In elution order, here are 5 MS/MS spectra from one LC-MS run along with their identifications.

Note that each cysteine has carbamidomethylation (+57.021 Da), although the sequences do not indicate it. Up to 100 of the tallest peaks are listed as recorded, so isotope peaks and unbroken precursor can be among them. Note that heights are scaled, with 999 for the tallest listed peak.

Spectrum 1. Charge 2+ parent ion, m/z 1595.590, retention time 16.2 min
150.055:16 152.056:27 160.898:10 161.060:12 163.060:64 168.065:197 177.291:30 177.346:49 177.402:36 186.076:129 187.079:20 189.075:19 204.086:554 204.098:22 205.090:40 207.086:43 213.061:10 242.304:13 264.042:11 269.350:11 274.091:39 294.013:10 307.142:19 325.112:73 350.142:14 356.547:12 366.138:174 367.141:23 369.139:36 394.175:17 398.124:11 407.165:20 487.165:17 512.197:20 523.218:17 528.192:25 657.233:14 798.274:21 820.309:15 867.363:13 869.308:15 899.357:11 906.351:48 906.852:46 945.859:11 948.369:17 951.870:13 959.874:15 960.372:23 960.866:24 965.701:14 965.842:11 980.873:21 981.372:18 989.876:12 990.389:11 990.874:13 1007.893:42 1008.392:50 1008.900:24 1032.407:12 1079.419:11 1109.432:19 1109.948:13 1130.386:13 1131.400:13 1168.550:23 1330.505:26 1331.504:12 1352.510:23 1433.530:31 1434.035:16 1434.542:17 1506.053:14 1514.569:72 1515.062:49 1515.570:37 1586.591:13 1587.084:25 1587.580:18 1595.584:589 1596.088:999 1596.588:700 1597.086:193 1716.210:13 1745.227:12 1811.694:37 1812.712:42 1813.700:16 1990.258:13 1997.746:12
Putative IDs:
  NETHSICTACDESCK, glycosylated (about 1378 Da of glycan, composition uncertain) (fairly high, 90%)
Precursor neutral mass: 3189.165 Da
What each peak is: precursor^2+i = 1596.09, precursor^2+2i = 1596.59, precursor^2 = 1595.58, HexNAc = 204.09, HexNAc-2H2O = 168.07, precursor^2+3i = 1597.09, HexHexNAc = 366.14, HexNAc-H2O = 186.08, Y1^2+i = 1008.39, Y0^2 = 906.35, Y0^2+i = 906.85, Y1^2 = 1007.89, Y0+i = 1812.71, HexNAc+i = 205.09, Y0 = 1811.69, y11 = 1330.51, Hex2HexNAc = 528.19, Y1^2+2i = 1008.90, HexHexNAc+i = 367.14, Y5^2 = 1352.51, y6 = 798.27, HexNAc-H2O+i = 187.08, Y2^2 = 1109.43, y2 = 307.14, y4 = 523.22, y3 = 394.18, y7 = 869.31, y9 = 1130.39, y11+i = 1331.50

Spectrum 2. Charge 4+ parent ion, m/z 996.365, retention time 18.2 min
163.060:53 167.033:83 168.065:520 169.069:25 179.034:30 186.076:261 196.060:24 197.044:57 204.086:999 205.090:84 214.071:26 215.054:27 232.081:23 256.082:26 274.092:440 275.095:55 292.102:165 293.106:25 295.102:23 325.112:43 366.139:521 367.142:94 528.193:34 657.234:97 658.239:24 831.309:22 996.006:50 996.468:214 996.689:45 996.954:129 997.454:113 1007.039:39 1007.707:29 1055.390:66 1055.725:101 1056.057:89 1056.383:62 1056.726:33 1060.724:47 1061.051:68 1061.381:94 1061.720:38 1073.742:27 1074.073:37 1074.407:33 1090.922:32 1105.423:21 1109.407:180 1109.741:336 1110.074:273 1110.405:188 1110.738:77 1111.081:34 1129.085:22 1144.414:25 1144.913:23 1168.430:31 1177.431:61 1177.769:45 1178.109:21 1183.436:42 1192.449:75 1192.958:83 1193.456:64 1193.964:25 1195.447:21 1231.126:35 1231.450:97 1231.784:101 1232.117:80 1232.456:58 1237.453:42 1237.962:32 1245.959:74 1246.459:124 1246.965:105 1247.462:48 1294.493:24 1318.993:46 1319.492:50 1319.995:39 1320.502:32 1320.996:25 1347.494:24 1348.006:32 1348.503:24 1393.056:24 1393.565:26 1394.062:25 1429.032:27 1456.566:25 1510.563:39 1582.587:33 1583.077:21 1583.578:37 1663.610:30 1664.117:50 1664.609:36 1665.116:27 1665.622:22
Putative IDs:
  WGQN(HexNAc3Hex5NeuAc1)CSCHHGGYYNCEDK (fairly high, 90%)
Modified residues: an N-glycan of composition HexNAc3Hex5NeuAc1 on N4 | Precursor neutral mass: 3981.431 Da
What each peak is: HexNAc = 204.09, HexHexNAc = 366.14, HexNAc-2H2O = 168.07, NeuAc-H2O = 274.09, HexNAc-H2O = 186.08, NeuAc = 292.10, Y5^3+i = 1055.73, HexHexNAcNeuAc = 657.23, HexHexNAc+i = 367.14, Y5^3+2i = 1056.06, HexNAc+i = 205.09, Y5^3 = 1055.39, Y5^3+3i = 1056.38, NeuAc-H2O+i = 275.10, Y5^2+2i = 1583.58, Hex2HexNAc = 528.19, Y5^2 = 1582.59, NeuAc+i = 293.11, HexNAc-2H2O+i = 169.07, HexHexNAcNeuAc+i = 658.24, y9 = 1105.42, Y5^2+i = 1583.08

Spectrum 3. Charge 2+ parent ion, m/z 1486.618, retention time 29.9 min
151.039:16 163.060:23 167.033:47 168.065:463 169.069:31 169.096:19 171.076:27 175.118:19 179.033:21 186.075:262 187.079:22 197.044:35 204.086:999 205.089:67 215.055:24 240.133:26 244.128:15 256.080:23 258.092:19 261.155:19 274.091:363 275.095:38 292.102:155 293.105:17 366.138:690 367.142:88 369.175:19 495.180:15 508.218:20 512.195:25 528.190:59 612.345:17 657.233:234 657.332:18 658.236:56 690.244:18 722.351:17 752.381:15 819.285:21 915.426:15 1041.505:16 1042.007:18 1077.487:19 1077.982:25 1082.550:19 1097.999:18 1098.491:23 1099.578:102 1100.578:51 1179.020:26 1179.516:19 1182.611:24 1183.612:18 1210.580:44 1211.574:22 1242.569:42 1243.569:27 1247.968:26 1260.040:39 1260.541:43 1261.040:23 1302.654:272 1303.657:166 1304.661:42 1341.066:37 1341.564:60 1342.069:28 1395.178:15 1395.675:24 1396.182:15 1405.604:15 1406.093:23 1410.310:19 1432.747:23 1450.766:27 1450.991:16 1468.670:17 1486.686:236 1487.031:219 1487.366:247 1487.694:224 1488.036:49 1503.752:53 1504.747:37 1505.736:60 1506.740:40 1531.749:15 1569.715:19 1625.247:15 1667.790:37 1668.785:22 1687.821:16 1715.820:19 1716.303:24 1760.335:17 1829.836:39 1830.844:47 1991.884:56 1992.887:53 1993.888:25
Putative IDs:
  SYAGFLTVNK carrying about 1873 Da of N-glycan of unsettled composition (fairly high, 90%)
Precursor neutral mass: 2971.221 Da
What each peak is: HexNAc = 204.09, HexHexNAc = 366.14, HexNAc-2H2O = 168.07, NeuAc-H2O = 274.09, Y1 = 1302.65, HexNAc-H2O = 186.08, HexHexNAcNeuAc = 657.23, Y1+i = 1303.66, NeuAc = 292.10, Y0 = 1099.58, HexHexNAc+i = 367.14, HexNAc+i = 205.09, Y2 = 1505.74, Hex2HexNAc = 528.19, HexHexNAcNeuAc+i = 658.24, Y5 = 1991.88, Y5+i = 1992.89, Y0+i = 1100.58, Y4+i = 1830.84, Y1+2i = 1304.66, Y2+i = 1506.74, Y4 = 1829.84, NeuAc-H2O+i = 275.10, Y3 = 1667.79, HexNAc-2H2O+i = 169.07, Y5+2i = 1993.89, HexNAc-H2O+i = 187.08, Y3+i = 1668.79, b5-H2O = 508.22, y2 = 261.16, b7-H2O = 722.35, NeuAc+i = 293.11, y2-NH3 = 244.13, Y4^2 = 915.43

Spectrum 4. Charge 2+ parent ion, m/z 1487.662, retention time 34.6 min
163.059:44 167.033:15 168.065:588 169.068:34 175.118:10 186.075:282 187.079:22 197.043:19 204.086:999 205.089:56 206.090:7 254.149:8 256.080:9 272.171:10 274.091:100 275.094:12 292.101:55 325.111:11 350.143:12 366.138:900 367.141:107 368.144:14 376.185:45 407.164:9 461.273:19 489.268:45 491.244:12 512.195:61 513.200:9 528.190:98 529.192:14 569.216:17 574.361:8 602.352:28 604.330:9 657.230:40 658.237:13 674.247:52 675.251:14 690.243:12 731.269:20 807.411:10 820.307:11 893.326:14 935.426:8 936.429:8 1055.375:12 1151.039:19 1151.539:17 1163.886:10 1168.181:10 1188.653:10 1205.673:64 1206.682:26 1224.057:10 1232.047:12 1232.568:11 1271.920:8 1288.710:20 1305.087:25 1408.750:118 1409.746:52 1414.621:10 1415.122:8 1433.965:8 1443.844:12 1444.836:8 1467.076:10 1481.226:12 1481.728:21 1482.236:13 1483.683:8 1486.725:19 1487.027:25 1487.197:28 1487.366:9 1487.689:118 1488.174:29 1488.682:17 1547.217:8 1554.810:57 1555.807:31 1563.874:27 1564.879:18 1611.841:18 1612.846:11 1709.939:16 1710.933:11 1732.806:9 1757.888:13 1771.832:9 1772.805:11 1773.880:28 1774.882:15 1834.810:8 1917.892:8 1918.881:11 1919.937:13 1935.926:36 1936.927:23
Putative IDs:
  LDFIILNETK carrying about 1769 Da of N-glycan of unsettled composition (fairly high, 90%)
Precursor neutral mass: 2973.309 Da
What each peak is: HexNAc = 204.09, HexHexNAc = 366.14, HexNAc-2H2O = 168.07, HexNAc-H2O = 186.08, Y1 = 1408.75, HexHexNAc+i = 367.14, Hex2HexNAc = 528.19, Y0 = 1205.67, HexHexNAcFuc = 512.20, Y1+Fuc = 1554.81, HexNAc+i = 205.09, Y1+i = 1409.75, b3 = 376.19, b4 = 489.27, Y4 = 1935.93, HexNAc-2H2O+i = 169.07, Y1+Fuc+i = 1555.81, b5 = 602.35, Y3 = 1773.88, Y0+i = 1206.68, Y4+i = 1936.93, HexNAc-H2O+i = 187.08, a4 = 461.27, Y2 = 1611.84, Y3+i = 1774.88, Hex2HexNAc+i = 529.19, HexHexNAc+2i = 368.14, Y2+Fuc = 1757.89, y4 = 491.24, Y2+i = 1612.85, HexHexNAcFuc+i = 513.20, a5 = 574.36

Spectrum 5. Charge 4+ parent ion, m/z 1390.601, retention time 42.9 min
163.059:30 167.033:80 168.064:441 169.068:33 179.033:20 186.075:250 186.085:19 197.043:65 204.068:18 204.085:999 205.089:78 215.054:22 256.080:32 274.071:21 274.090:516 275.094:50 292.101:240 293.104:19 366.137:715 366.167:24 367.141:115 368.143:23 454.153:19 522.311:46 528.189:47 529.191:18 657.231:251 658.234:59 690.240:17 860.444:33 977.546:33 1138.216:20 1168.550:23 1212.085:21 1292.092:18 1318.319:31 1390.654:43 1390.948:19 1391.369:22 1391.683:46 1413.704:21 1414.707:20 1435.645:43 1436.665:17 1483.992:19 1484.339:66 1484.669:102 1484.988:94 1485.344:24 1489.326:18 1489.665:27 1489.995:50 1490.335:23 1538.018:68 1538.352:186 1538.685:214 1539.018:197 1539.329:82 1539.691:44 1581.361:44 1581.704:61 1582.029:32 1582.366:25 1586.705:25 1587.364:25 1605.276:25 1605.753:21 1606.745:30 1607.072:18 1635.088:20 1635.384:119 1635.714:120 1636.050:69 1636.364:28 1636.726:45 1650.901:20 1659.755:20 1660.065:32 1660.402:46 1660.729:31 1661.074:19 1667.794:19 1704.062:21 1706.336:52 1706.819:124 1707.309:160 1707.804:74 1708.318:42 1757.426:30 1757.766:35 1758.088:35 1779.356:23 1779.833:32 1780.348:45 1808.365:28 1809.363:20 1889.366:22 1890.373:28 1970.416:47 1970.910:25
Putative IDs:
  IN(HexNAc4Hex5Fuc1NeuAc2)GTQICPNDLVAFHDFSSDLENVPHLR (fairly high, 90%)
Modified residues: an N-glycan of composition HexNAc4Hex5Fuc1NeuAc2 on N2 | Precursor neutral mass: 5558.375 Da
What each peak is: HexNAc = 204.09, HexHexNAc = 366.14, NeuAc-H2O = 274.09, HexNAc-2H2O = 168.06, HexHexNAcNeuAc = 657.23, HexNAc-H2O = 186.08, NeuAc = 292.10, HexHexNAc+i = 367.14, HexNAc+i = 205.09, HexHexNAcNeuAc+i = 658.23, Y1^2 = 1706.34, NeuAc-H2O+i = 275.09, Hex2HexNAc = 528.19, y4 = 522.31, y8 = 977.55, HexNAc-2H2O+i = 169.07, Y1+Fuc^2 = 1779.36, HexHexNAc+2i = 368.14, y12 = 1413.70, y12+i = 1414.71, NeuAc+i = 293.10, Hex2HexNAc+i = 529.19

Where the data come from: The protease used was trypsin. Acquired with HCD fragmentation.